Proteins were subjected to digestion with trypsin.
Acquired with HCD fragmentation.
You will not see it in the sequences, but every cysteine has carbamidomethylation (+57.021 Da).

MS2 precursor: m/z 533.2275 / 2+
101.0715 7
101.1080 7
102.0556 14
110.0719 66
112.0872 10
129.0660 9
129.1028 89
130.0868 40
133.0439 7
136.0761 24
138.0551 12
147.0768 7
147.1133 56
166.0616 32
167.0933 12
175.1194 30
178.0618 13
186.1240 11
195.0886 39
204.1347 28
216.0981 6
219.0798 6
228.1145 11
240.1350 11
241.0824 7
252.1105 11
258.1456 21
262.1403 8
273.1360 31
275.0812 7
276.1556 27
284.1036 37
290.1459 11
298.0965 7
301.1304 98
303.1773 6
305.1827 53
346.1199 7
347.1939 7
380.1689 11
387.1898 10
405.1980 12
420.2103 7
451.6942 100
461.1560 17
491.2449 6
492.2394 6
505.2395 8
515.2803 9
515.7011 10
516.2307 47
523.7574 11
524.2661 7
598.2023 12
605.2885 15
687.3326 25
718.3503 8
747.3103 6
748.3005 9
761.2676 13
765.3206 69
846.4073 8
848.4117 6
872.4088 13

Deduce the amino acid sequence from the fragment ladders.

The precursor m/z of 533.2275 at charge 2+ translates to a neutral mass of 1064.440 Da.

Starting from water plus a proton (19.018), the y series reads from the C-terminus:
y1 147.1133: +128.0955 = K
y2 204.1347: +57.0214 = G
y3 305.1827: +101.0480 = T
y4 420.2103: +115.0276 = D
y5 491.2449: +71.0346 = A
y6 605.2885: +114.0436 = N
y7 765.3206: +160.0321 = C(+57.02)
Difference between MH+ and the last y ion: 300.13 = possibly H + Y, or N + W (order not shown)

b series, reading in from the N-terminus, initial value a proton (1.007):
b2 301.1304: +300.1231 = possibly H + Y, or N + W (order not shown)
b3 461.1560: +160.0256 = C(+57.02)
b? 761.2676: +300.1116 = possibly H + Y, or N + W (order not shown)
The whole peptide (MH+ - H2O) lies 286.17 above the last b ion, matching an unresolved gap

Together the steps give [300.1231]CNADTGK, with each open stretch written as its mass.

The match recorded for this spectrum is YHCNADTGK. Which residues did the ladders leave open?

300.1231 = YH (calculated 300.122)
The whole peptide comes to 1064.435 Da, against 1064.440 measured.

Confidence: firm
Peak identities:
| m/z | ion |
|---|---|
| 451.69 | y8²⁺ |
| 301.13 | b2 |
| 129.10 | y1-H2O |
| 765.32 | y7 |
| 110.07 | immonium H |
| 147.11 | y1 |
| 305.18 | y3 |
| 130.09 | y1-NH3 |
| 273.14 | a2 |
| 204.13 | y2 |
| 136.08 | immonium Y |
| 461.16 | b3 |
| 605.29 | y6 |
| 761.27 | b6 |
| 186.12 | y2-H2O |
| 748.30 | y7-NH3 |
| 298.10 | int(HC) |
| 133.04 | immonium C(cam) |
| 420.21 | y4 |
| 101.11 | immonium K |
| 346.12 | int(CNA) |
| 275.08 | int(CN) |
| 491.24 | y5 |
| 747.31 | y7-H2O |